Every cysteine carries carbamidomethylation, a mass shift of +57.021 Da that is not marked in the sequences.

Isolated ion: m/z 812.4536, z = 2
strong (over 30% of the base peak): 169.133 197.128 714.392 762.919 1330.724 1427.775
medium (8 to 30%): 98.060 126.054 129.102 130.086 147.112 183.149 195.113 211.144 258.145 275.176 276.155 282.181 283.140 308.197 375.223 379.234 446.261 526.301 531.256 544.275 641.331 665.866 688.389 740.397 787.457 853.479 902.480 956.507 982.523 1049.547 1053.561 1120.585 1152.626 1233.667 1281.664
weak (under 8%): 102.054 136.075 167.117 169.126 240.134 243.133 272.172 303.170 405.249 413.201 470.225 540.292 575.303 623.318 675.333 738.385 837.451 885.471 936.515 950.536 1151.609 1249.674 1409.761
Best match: VPPPLAFDVLEAVEK
Confidence in the match: 99%
Modified residues: none | Chemical formula: C77H122N16O22 | Monoisotopic mass: 1622.8920 Da | Mass error: +0.4 ppm | Explained intensity: 75% | Backbone bonds with an ion: 14 of 14 | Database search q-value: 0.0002 | Protein match: Fructose-1,6-bisphosphate aldolase, class II (fba, A0A2A6ECV4) | Species: Prevotella intermedia | Precursor neutral mass: 1622.893 Da | Specificity: one end was not made by the enzyme | Order taken from the database: none
Identified fragments:
147.11 y1
276.16 y2
375.22 y3
446.26 y4
575.30 y5
688.39 y6
787.46 y7
902.48 y8
1049.55 y9
1120.59 y10
1233.67 y11
1330.72 y12
665.87 y12^2
1427.78 y13
714.39 y13^2
762.92 y14^2
197.13 b2
837.45 b8
936.52 b9
1249.67 b12
129.10 y1-18
130.09 y1-17
258.15 y2-18
1409.76 y13-18
169.13 a2
167.12 internal PP-28
183.15 internal PL-28
195.11 internal PP
211.14 internal PL
243.13 internal LE
282.18 internal PLA
308.20 internal PPL
379.23 internal PPLA
405.25 internal PPPL
526.30 internal PPLAF
544.28 internal PLAFD
641.33 internal PPLAFD
102.05 Imm-E

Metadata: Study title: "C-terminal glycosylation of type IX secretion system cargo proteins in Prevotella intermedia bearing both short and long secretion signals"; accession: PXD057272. Organism(s): Prevotella intermedia ATCC 25611 = DSM 20706. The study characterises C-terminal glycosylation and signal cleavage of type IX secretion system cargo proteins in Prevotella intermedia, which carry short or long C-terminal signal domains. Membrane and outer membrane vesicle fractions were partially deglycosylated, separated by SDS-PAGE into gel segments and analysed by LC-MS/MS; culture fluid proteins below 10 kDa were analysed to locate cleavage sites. Recorded for this sample: strain: ATCC 25611; medium: brain-heart infusion and tryptic soy broth with hemin, vitamin K and cysteine; time: 24 h growth. Enzymatic digestion was performed using trypsin. Recorded on Orbitrap Fusion Lumos.